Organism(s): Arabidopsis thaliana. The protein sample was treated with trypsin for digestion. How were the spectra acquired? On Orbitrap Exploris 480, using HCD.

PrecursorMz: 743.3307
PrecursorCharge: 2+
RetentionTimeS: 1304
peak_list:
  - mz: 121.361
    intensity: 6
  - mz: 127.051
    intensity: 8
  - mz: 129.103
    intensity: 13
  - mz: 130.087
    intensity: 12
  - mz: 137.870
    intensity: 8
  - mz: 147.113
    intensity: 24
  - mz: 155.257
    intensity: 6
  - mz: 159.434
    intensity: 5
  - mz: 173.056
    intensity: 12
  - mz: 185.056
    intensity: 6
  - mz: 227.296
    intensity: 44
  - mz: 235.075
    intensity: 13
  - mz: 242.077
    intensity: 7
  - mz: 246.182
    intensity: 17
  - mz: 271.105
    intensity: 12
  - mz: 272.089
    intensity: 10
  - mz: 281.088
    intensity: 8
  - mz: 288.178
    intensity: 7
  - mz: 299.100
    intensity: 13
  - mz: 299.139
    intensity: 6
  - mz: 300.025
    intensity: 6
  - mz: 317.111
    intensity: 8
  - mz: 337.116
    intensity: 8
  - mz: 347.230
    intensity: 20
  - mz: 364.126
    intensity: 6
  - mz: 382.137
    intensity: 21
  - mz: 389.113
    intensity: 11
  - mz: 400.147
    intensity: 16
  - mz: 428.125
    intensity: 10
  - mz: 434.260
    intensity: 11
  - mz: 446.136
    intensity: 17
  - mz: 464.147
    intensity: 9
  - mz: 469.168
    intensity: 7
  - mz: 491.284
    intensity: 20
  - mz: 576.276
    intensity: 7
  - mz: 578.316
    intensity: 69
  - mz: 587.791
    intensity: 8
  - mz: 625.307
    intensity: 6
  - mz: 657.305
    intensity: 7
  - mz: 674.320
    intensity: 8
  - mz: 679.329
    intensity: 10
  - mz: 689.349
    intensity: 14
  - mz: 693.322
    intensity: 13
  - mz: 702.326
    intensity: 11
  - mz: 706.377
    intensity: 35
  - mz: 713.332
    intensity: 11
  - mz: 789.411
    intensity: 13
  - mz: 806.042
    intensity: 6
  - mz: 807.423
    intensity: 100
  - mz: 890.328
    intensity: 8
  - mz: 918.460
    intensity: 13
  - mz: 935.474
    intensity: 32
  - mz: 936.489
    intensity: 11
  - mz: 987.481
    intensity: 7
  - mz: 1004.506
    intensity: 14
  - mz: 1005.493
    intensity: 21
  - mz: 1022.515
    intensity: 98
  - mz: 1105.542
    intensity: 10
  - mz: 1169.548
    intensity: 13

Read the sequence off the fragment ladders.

The precursor at m/z 743.3307, charge 2+, has a neutral mass of 1484.647 Da.

y ladder (C-terminus first), start = water + proton (19.018):
y1 147.113: +128.095 = K
y2 246.182: +99.069 = V
y3 347.230: +101.048 = T
y4 434.260: +87.030 = S
y5 491.284: +57.024 = G
y6 578.316: +87.032 = S
y7 706.377: +128.061 = Q
y8 807.423: +101.046 = T
y9 935.474: +128.051 = Q
y10 1022.515: +87.041 = S
y11 1169.548: +147.033 = M(+15.99)
Delta mass, final y ion to intact peptide (MH+): 316.11 = an unread stretch

b series (read from the N-terminus; start 1.007, a proton):
b2 173.056: +172.049 = a gap, perhaps D + G
b4 317.111: +144.055 = a gap, perhaps G + S
b5 464.147: +147.036 = M(+15.99)

Sequence with mass gaps: (172.049 Da)(144.055 Da)M(ox)SQTQSGSTVK.

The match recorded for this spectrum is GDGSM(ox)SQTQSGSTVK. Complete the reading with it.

GD accounts for the 172.049 gap (calc. 172.048).
GS accounts for the 144.055 gap (calc. 144.053).
Total: 1484.641 Da calculated, 1484.647 Da from the precursor.

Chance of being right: 99%
Fragment annotation: 147.113 y1, 246.182 y2, 347.230 y3, 434.260 y4, 491.284 y5, 578.316 y6, 706.377 y7, 807.423 y8, 935.474 y9, 1022.515 y10, 1169.548 y11, 657.305 y13^2+, 173.056 b2, 317.111 b4, 464.147 b5, 129.103 y1-H2O, 130.087 y1-NH3, 689.349 y7-NH3, 789.411 y8-H2O, 918.460 y9-NH3, 1004.506 y10-H2O, 1005.493 y10-NH3, 576.276 y11-H2O^2+, 625.307 y13-CH4SO^2+, 299.100 b4-H2O, 400.147 b5-CH4SO, 446.136 b5-H2O, 890.328 b9-H2O, 235.075 int(SM(ox))